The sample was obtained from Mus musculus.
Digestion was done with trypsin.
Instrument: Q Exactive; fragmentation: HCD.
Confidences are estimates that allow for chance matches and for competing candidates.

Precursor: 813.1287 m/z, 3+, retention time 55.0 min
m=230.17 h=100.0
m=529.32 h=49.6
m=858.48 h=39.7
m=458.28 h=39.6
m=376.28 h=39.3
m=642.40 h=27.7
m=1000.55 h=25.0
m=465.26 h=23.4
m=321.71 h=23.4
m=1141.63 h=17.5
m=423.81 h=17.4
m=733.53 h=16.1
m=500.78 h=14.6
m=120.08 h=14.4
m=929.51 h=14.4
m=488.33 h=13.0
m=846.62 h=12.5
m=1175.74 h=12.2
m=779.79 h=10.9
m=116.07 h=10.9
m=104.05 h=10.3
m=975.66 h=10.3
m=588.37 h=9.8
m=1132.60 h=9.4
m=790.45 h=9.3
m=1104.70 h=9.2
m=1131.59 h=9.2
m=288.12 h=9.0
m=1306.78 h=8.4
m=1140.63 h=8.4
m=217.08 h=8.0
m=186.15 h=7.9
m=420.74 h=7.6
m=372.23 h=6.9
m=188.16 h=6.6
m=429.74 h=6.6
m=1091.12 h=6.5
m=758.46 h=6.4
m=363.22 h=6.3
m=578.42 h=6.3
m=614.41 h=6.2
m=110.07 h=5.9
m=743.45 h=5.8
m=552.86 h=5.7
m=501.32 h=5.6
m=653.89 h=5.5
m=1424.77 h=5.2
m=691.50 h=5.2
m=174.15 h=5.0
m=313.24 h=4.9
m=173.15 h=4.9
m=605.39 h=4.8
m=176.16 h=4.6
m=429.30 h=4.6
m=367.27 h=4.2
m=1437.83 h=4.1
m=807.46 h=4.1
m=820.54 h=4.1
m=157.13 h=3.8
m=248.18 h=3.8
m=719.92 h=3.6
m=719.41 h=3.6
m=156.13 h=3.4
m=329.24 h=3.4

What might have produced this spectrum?
(tmt)-K(succ)AITDAAMMAEELK(tmt)K(tmt)
Confidence: 90%

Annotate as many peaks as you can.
{"230.17": "tag ion", "529.32": "b2", "858.48": "b5", "458.28": "b1", "376.28": "y1", "642.40": "b3", "1000.55": "b7", "465.26": "b6^2", "321.71": "b3^2", "423.81": "y3^2", "733.53": "y2", "500.78": "b7^2", "929.51": "b6", "488.33": "y4^2", "846.62": "y3", "1175.74": "y6", "104.05": "immonium M", "975.66": "y4", "588.37": "y6^2", "1132.60": "b8 iso1", "790.45": "y10^2", "1104.70": "y5", "1131.59": "b8", "288.12": "internal TDA", "1306.78": "y7", "217.08": "internal TD", "420.74": "b5-H2O^2", "372.23": "b4^2", "429.74": "b5^2", "363.22": "b4-H2O^2", "614.41": "a3", "743.45": "b4", "552.86": "y5^2", "501.32": "a2", "653.89": "y7^2", "367.27": "y2^2", "1437.83": "y8", "807.46": "precursor-NH3^3", "719.92": "y8^2 iso1", "719.41": "y8^2"}

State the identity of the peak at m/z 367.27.
The ion y2^2 accounts for m/z 367.27: the last 2 residues (KK), charge 2+.

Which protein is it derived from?
Myosin-2 (Myh2, G3UW82), residues 1764 to 1778 (other genes whose proteins hold it: 8).

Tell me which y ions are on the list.
y1, y2, y3, y4, y5, y6, y7, y8 and y10.